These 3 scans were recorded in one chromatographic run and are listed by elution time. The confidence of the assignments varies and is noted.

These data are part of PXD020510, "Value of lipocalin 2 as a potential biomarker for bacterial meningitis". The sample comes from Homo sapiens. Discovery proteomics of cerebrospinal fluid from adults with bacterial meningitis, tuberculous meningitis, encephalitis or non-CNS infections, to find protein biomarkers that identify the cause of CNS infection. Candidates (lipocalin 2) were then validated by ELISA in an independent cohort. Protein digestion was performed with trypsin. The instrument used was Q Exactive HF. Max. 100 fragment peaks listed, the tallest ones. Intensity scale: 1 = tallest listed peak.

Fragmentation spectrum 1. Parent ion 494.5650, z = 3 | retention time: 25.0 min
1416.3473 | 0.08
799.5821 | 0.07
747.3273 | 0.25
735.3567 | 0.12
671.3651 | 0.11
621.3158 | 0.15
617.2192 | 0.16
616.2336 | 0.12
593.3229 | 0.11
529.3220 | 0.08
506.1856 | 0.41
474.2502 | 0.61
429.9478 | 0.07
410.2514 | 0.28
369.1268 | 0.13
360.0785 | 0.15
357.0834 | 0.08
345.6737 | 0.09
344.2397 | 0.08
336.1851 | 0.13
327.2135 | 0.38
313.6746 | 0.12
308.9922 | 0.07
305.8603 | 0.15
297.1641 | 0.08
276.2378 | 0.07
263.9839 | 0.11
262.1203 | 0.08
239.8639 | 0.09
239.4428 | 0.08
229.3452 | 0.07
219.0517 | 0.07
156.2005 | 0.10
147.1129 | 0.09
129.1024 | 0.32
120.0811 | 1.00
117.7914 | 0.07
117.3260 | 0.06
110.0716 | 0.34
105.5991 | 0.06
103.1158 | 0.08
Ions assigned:
  120.0811 F immonium
  474.2502 b4
  506.1856 y3
  327.2135 b3
  110.0716 H immonium
  129.1024 y1-18
  410.2514 b4-64
  747.3273 y5
  617.2192 y4-17
  621.3158 b5
  360.0785 internal HC[+119.0041]
  369.1268 y2
  616.2336 y4-18
  735.3567 b6
  593.3229 a5
  671.3651 b6-64
  147.1129 y1
  262.1203 internal FN
Peptide candidates:
* RLGM[+15.9949]FNIQHC[+119.0041]K (40%)
Observed mass: 1480.673 Da

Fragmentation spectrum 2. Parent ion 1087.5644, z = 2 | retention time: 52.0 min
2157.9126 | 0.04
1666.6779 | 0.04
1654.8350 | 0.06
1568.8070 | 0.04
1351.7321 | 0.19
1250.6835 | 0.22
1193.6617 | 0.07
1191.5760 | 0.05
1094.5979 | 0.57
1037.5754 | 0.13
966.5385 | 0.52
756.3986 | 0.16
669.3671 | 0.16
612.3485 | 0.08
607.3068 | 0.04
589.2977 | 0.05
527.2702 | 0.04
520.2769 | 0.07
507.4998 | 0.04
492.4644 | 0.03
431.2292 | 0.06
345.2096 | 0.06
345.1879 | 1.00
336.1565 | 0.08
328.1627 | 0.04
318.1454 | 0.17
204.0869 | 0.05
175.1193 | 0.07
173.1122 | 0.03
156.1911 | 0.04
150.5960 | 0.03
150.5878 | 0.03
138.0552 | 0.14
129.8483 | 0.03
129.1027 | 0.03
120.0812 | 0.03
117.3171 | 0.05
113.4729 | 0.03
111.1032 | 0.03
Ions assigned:
  345.1879 y3
  1094.5979 y12
  966.5385 y10
  1250.6835 y14
  1351.7321 y15
  318.1454 b3-18
  756.3986 y8
  669.3671 y7
  1037.5754 y11
  612.3485 y6
  336.1565 b3
  175.1193 y1
  1193.6617 y13
  520.2769 b5
  431.2292 b4-18
  1654.8350 y18
  589.2977 b6-18
  328.1627 y3-17
  607.3068 b6
  120.0812 F immonium
Peptide candidates:
* SFTLASSETGVGAPISGPGIP(ox)GR (75%)
Observed mass: 2173.114 Da

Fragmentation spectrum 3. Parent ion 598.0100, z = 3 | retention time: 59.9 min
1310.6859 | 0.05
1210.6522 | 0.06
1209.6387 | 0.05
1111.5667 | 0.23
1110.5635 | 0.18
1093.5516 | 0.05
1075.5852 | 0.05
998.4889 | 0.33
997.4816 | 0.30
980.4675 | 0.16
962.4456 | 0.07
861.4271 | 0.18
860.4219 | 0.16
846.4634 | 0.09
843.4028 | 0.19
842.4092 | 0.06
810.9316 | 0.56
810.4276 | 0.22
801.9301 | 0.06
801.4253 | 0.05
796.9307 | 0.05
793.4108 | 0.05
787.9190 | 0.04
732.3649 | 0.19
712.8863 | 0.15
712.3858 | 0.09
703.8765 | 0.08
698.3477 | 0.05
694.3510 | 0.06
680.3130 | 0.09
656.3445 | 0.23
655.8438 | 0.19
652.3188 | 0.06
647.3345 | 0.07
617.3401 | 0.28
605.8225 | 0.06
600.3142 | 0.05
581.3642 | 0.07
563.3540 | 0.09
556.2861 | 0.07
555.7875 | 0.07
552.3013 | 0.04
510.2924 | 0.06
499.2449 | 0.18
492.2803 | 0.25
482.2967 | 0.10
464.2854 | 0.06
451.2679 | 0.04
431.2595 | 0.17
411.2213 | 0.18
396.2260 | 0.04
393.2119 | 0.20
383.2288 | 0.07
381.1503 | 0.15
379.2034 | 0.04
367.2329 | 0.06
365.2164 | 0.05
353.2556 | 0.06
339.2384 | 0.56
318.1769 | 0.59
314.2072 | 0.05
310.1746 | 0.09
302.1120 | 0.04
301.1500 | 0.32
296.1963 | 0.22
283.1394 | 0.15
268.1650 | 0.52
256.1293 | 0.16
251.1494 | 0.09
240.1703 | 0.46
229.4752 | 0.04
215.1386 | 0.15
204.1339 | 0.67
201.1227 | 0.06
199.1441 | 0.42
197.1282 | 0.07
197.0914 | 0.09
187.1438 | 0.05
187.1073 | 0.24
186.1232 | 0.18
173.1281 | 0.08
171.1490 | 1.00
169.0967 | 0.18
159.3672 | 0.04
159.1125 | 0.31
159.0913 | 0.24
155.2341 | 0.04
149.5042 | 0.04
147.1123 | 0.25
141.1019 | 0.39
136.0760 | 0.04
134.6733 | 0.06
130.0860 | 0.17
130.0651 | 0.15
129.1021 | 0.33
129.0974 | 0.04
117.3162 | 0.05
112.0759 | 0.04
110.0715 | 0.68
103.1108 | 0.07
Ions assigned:
  339.2384 a4
  129.1021 y1-18
  147.1123 y1
  656.3445 y10^2+
  130.0860 y1-17
  712.8863 y11^2+
  846.4634 y14^2+
  703.8765 y11-18^2+
  197.1282 b2
  647.3345 y10-18^2+
  367.2329 b4
  136.0760 Y immonium
Peptide candidates:
* VPGLIEGNEYRFRIK at M+1 (60%)
Observed mass: 1791.008 Da (M+1 peak)